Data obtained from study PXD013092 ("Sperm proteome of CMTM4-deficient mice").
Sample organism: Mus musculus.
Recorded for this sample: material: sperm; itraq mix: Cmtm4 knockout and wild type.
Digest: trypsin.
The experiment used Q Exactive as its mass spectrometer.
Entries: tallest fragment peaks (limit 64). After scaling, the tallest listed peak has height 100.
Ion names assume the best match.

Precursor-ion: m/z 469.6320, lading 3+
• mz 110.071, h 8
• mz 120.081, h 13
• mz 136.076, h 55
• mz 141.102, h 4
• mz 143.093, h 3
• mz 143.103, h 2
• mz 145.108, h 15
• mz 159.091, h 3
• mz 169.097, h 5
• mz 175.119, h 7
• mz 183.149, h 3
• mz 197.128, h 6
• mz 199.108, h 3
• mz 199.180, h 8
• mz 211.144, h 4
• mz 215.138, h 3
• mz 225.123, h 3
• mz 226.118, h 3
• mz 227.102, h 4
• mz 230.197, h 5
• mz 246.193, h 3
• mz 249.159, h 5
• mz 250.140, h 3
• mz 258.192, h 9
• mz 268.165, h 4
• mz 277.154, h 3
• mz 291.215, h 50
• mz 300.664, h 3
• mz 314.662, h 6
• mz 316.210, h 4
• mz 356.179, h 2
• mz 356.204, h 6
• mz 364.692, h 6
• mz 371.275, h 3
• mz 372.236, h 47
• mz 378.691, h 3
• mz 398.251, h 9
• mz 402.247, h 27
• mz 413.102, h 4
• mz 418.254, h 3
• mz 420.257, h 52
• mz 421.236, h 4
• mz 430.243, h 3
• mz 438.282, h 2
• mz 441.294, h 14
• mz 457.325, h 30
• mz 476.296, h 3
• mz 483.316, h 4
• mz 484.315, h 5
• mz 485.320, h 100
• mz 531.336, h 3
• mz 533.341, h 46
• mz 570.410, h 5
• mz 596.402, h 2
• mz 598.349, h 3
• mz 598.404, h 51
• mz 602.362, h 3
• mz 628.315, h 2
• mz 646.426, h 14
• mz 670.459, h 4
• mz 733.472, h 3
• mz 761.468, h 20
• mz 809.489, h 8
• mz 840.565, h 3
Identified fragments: 136.076: imm. Y | 145.108: tag ion | 230.197: a(1)+ | 249.159: internal-IY-CO | 258.192: b(1)+ | 277.154: internal-IY | 291.215: y(1)+ | 372.236: b(2)+ | 402.247: y(2)-H2O+ | 420.257: y(2)+ | 457.325: a(3)+ | 485.320: b(3)+ | 533.341: y(3)+ | 570.410: a(4)+ | 598.404: b(4)+ | 646.426: y(4)+ | 733.472: a(5)+ | 761.468: b(5)+ | 809.489: y(5)+
Top hit: (+144.10)-LNIIYLLEK(+144.10)
ID confidence: 99%
Modified residues: an iTRAQ 4-plex tag on the N-terminus and an iTRAQ 4-plex tag on K9; Molecular formula: C62[13C]6H115N13[15N]2O16; Error: -3.3 ppm; Intensity explained: 74%; Cleavages seen: 8 of 8; Protein match: Cilia- and flagella-associated protein 61 (Cfap61, Q8CEL2); Location: 42-50; Precursor neutral mass: 1405.874 Da